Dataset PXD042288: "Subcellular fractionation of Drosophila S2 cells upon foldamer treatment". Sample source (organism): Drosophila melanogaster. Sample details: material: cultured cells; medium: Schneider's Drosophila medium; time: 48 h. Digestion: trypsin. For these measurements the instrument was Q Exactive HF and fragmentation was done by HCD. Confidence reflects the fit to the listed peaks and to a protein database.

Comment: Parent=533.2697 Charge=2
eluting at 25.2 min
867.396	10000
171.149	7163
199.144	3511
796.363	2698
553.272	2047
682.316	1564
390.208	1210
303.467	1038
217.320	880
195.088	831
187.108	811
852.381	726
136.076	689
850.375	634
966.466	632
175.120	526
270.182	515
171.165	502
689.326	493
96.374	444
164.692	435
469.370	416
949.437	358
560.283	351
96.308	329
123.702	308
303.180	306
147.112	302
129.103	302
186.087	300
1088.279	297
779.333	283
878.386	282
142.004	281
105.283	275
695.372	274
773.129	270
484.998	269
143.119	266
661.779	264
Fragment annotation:
m/z 175.120: y1+
m/z 303.180: y2+
m/z 390.208: y3+
m/z 553.272: y4+
m/z 682.316: y5+
m/z 796.363: y6+
m/z 867.396: y7+
m/z 966.466: y8+
m/z 199.144: b2+
m/z 270.182: b3+
m/z 779.333: y6-NH3+
m/z 850.375: y7-NH3+
m/z 949.437: y8-NH3+
m/z 171.149: a2+
m/z 186.087: internal AN
m/z 136.076: Imm-Y
What it could be: {"VVANEYSQR": "99%"}
PTMs: none
Chemical formula: C45H72N14O16
Theoretical neutral mass: 1064.5251 Da
Error: -0.2 ppm
Intensity explained: 75%
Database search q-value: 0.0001
Neutral mass: 1064.525 Da
Order not fixed by the main ion series: none